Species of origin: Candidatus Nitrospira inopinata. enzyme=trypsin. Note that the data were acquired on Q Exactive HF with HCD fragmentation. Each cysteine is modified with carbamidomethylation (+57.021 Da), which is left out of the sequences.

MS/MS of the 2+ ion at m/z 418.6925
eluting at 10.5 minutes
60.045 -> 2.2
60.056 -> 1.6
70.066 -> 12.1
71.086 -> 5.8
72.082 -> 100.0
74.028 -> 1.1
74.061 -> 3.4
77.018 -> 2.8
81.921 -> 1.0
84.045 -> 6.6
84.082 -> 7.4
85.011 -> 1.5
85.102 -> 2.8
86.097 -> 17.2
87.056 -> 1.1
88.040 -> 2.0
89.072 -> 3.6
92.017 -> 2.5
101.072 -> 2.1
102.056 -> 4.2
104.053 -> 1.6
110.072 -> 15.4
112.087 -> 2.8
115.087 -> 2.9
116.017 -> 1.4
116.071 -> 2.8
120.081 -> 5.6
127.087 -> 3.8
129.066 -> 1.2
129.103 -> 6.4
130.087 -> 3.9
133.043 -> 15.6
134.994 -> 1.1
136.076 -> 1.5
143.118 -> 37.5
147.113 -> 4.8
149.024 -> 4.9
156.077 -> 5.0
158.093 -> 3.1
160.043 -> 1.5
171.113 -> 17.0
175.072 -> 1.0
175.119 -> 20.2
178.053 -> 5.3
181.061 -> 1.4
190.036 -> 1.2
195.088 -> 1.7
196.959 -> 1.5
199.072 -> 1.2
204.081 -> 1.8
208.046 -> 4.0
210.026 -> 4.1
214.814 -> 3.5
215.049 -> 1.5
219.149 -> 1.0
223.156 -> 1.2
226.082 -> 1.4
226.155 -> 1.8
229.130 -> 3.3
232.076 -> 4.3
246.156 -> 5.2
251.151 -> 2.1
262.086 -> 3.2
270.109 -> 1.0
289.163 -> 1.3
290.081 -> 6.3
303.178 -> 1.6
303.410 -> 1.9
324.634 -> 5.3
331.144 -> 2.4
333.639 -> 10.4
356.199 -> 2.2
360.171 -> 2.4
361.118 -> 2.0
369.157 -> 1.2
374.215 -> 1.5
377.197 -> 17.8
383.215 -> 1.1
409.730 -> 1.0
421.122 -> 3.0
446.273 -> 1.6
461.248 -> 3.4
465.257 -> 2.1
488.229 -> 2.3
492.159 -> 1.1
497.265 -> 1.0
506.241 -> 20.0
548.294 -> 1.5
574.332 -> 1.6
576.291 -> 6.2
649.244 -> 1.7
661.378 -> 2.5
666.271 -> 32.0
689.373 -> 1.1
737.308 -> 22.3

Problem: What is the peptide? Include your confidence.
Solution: VACEMAR
ID confidence: confident, 99%

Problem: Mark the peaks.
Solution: y1 175.119; y2 246.156; y3 377.197; y4 506.241; y5 666.271; y5(2+) 333.639; y6 737.308; y6(2+) 369.157; b2 171.113; b3 331.144; y1-17 158.093; y2-17 229.130; y3-17 360.171; y4-18 488.229; y5-17 649.244; y5-18(2+) 324.634; a2 143.118; internal AC-28 204.081; internal AC 232.076; internal CE-28 262.086; internal CE 290.081; internal ACE 361.118; internal CEM 421.122; internal ACEM 492.159; immonium V 72.082; immonium E-18 84.045; immonium E 102.056; immonium M 104.053; immonium R-17 112.087; immonium C(cam) 133.043